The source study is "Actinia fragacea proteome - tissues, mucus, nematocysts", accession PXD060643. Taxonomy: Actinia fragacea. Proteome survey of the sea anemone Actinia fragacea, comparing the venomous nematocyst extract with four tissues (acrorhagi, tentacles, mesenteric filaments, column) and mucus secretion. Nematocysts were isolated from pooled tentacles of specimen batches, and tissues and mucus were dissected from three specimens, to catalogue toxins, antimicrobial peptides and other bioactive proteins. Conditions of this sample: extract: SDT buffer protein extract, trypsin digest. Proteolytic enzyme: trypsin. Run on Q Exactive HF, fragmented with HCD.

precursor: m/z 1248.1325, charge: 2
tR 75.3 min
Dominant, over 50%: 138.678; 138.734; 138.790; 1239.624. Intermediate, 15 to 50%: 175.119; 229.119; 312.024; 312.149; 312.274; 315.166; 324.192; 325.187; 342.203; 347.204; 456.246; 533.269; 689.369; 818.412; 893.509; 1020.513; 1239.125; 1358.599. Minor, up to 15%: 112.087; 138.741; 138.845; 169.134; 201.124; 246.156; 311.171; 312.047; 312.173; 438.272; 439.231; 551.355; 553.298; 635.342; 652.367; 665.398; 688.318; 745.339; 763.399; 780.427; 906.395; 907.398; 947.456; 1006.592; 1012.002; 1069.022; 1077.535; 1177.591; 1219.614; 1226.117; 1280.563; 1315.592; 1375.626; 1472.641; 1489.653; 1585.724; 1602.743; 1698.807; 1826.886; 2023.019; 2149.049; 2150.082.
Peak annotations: 175.119 is y1 +R | 246.156 is y2 +A | 347.204 is y3 +T | 533.269 is y5 +GE | 689.369 is y6 +R | 818.412 is y7 +E | 947.456 is y8 +E | 1375.626 is y12 | 688.318 is y12²⁺ | 745.339 is y13²⁺ +N | 1602.743 is y14 +L | 1020.513 is y18²⁺ | 1077.535 is y19²⁺ +N | 1177.591 is y21²⁺ +SL | 229.119 is b2 +[Acetyl]-VS | 342.203 is b3 +L | 456.246 is b4 +N | 553.298 is b5 +P | 652.367 is b6 +V | 780.427 is b7 +Q | 893.509 is b8 +I | 1006.592 is b9 +L | 2149.049 is b19 | 1358.599 is y12-NH3 | 1472.641 is y13-NH3 | 1585.724 is y14-NH3 | 1698.807 is y15-NH3 | 1826.886 is y16-NH3 | 1012.002 is y18-NH3²⁺ | 1069.022 is y19-NH3²⁺ | 324.192 is b3-H2O | 635.342 is b6-NH3 | 763.399 is b7-NH3 | 201.124 is a2 | 1239.125 is parent-H2O²⁺ | 1239.624 is parent-NH3²⁺ | 311.171 is internal NPV | 315.166 is internal SLN | 325.187 is internal LNP | 438.272 is internal PVQI | 439.231 is internal NPVQ | 551.355 is internal PVQIL | 665.398 is internal PVQILN | 112.087 is Imm-R-NH3
Match: [Acetyl]-VSLNPVQILNPMAEEERGETAR (99%)
PTMs: acetylation on the N-terminus
Monoisotopic mass: 2494.2486 Da
Cleavages seen: 17 of 21
Source protein: T-complex protein 1 subunit beta (LOC116289398, A0A6P8HHW9)
Measured neutral mass: 2494.250 Da
Residues the ladder does not order: P11-E14, G18-E19